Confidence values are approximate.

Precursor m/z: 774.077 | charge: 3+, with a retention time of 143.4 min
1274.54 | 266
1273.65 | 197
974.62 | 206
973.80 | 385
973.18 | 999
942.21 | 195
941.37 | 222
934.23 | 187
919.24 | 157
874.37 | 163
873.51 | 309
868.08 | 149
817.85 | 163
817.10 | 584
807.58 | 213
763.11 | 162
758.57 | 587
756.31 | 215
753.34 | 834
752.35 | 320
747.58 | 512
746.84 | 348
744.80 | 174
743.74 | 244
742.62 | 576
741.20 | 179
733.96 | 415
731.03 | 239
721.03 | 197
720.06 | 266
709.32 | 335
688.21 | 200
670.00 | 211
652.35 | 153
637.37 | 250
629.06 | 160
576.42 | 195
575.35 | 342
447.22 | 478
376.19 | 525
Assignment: (tmt)-AGLNQNM(ox)DAITEELQAK(tmt), very high
PTMs: a TMT 6/10/11-plex tag on the N-terminus, oxidation on M7 and a TMT 6/10/11-plex tag on K17; Formula: C92[13C]8H168N24[15N]2O34S; Matched intensity: 38%; Protein match: Microtubule-actin cross-linking factor 1, isoforms 1/2/3/4 (Macf1, Q9QXZ0); Residues: 4949-4965; Protein's organism: Mus musculus; Observed mass: 2319.209 Da
Assigned peaks:
1274.54 | 266 none
1273.65 | 197 b10
974.62 | 206 none
973.80 | 385 none
973.18 | 999 b16²⁺
942.21 | 195 none
941.37 | 222 none
934.23 | 187 none
919.24 | 157 none
874.37 | 163 none
873.51 | 309 b14²⁺
868.08 | 149 none
817.85 | 163 none
817.10 | 584 b13²⁺
807.58 | 213 none
763.11 | 162 none
758.57 | 587 none
756.31 | 215 none
753.34 | 834 none
752.35 | 320 b12²⁺
747.58 | 512 y11²⁺
746.84 | 348 none
744.80 | 174 none
743.74 | 244 none
742.62 | 576 none
741.20 | 179 none
733.96 | 415 none
731.03 | 239 none
721.03 | 197 none
720.06 | 266 none
709.32 | 335 none
688.21 | 200 y4 or b11²⁺
670.00 | 211 none
652.35 | 153 none
637.37 | 250 b10²⁺
629.06 | 160 none
576.42 | 195 none
575.35 | 342 y3
447.22 | 478 y2
376.19 | 525 y1

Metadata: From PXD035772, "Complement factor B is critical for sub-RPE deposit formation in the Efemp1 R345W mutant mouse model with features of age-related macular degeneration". The sample originates from Mus musculus. The digesting enzyme was trypsin. Instrument = Orbitrap Fusion Lumos; fragmentation = CID. Low-resolution MS/MS; allow 0.5 m/z on fragment masses.